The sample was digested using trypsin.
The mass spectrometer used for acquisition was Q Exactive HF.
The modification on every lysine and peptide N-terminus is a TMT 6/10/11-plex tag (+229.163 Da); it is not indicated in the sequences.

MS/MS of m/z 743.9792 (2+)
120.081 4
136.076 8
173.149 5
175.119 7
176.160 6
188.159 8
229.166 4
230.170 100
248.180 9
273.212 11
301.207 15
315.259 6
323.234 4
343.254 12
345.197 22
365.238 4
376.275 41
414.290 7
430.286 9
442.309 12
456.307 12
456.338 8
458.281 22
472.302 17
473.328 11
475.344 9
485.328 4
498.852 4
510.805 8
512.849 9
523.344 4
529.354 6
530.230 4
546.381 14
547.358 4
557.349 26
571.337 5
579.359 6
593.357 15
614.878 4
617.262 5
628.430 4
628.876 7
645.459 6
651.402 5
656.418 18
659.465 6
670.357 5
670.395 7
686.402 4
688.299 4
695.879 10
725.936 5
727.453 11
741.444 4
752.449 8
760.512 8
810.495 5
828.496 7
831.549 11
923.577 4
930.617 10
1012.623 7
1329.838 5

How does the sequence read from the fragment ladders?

The precursor at m/z 743.9792 with charge 2+ has a neutral mass of 1485.944 Da.

From a start of water plus a proton (19.018), the y ions read from the C-terminal end:
y1 376.275: +357.257 = K(+229.16)
y2 475.344: +99.069 = V
y3 546.381: +71.037 = A
y4 659.465: +113.084 = L/I
y5 760.512: +101.047 = T
y6 831.549: +71.037 = A
y7 930.617: +99.068 = V
Gap from the last y ion to MH+: 556.33 = residues not identified by this step

b ions, from the N-terminus, starting at a proton (1.007):
b1 345.197: +344.190 = D with the terminal +229.16
b2 458.281: +113.084 = L/I
b3 557.349: +99.068 = V
b4 656.418: +99.069 = V
b5 727.453: +71.035 = A
b6 828.496: +101.043 = T
b8 1012.623: +184.127 = perhaps A + L/I (order unknown)
The gap from the last b ion to the whole peptide (MH+, less water) is 456.32, which corresponds to perhaps K(+229.16) + V (order unknown)

Spectrum assigned to DLVVATIAVK (calc. 1485.954 Da). Note that the steps do not separate L from I.

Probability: 0.99
Assigned peaks:
* 376.275 = y1
* 475.344 = y2
* 546.381 = y3
* 659.465 = y4
* 760.512 = y5
* 831.549 = y6
* 930.617 = y7
* 345.197 = b1
* 458.281 = b2
* 557.349 = b3
* 656.418 = b4
* 727.453 = b5
* 828.496 = b6
* 1012.623 = b8
* 810.495 = b6-H2O
* 923.577 = b7-H2O
* 430.286 = a2
* 529.354 = a3
* 230.170 = whole tag